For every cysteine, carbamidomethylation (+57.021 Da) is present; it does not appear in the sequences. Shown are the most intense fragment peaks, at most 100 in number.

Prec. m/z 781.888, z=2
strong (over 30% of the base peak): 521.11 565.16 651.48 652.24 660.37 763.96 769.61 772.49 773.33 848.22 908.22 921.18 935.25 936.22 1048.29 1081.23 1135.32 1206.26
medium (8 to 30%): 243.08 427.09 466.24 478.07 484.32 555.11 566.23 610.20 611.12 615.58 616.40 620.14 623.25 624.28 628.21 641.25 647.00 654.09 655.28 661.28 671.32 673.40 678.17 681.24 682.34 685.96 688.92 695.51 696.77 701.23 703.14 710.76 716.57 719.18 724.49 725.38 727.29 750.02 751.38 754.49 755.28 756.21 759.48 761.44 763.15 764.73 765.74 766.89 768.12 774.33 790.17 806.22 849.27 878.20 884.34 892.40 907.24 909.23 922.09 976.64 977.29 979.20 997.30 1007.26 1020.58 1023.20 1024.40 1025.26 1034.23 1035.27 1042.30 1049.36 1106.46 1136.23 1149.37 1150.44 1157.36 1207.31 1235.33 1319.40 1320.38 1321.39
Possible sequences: {"LENGTLSDIVNMEK": "confident"}
Elemental formula: C65H111N17O25S
Monoisotopic mass: 1561.7658 Da
Share of listed intensity explained: 28%
Cleavages seen: 8 of 13
Neutral mass: 1561.761 Da
Assignments:
y4+: 521.11
y5+: 620.14
y7+: 848.22
y8+: 935.25
y9+: 1048.29
y10+: 1149.37
y11+: 1206.26
y12+: 1320.38
b2+: 243.08
b6+: 628.21
b10+: 1042.30
b6-H2O+: 610.20
b6-NH3+: 611.12
b10-H2O+: 1024.40
parent-H2O++: 772.49
y7+ M+1: 849.27
y8+ M+1: 936.22
y9+ M+1: 1049.36
y10+ M+1: 1150.44
y11+ M+1: 1207.31
y12+ M+1: 1321.39

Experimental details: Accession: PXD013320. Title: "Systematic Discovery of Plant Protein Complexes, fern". The sample was sourced from Ceratopteris richardii. Experimental condition: run type: fraction series; material: frond extract; extract: native extract, size exclusion chromatography. Peptides were generated by digestion with trypsin. Spectrometer: Orbitrap Fusion. Expect fragment mass errors of up to 0.5 m/z.